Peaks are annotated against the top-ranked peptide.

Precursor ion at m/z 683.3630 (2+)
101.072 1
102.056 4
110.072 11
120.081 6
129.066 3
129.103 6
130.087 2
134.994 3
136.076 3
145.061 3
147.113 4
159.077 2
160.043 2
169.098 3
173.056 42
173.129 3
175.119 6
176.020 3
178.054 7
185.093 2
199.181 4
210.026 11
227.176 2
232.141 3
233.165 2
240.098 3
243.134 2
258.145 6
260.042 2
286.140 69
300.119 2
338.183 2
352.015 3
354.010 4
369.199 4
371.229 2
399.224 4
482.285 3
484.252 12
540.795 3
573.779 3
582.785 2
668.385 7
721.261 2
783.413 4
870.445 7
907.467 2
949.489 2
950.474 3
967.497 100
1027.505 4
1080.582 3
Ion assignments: 175.12 y1 +R, 232.14 y2 +G, 369.20 y3 +H, 482.29 y4 +L, 668.39 y6 +SV, 783.41 y7 +D, 870.45 y8 +S, 967.50 y9 +P, 484.25 y9++, 1080.58 y10 +L, 540.80 y10++, 173.06 b1 +[+43.0058]-E, 286.14 b2 +L, 399.22 b3 +L, 949.49 y9-H2O, 950.47 y9-NH3, 145.06 a1, 258.15 a2, 371.23 a3, 185.09 internal PS, 199.18 internal LL-CO, 227.18 internal LL, 300.12 internal PSD, 102.06 immonium E, 110.07 immonium H
Candidates, best first:
#1 [+43.0058]-ELLPSDSVLHGR: 0.99
Mass error: +4.8 ppm
Backbone bonds with an ion: 10 of 11
Protein: Zinc finger protein 827 (ZNF827, Q17R98)
Position in protein: 779-790

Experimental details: organism=Homo sapiens. The digestion used trypsin. Fragmentation: HCD.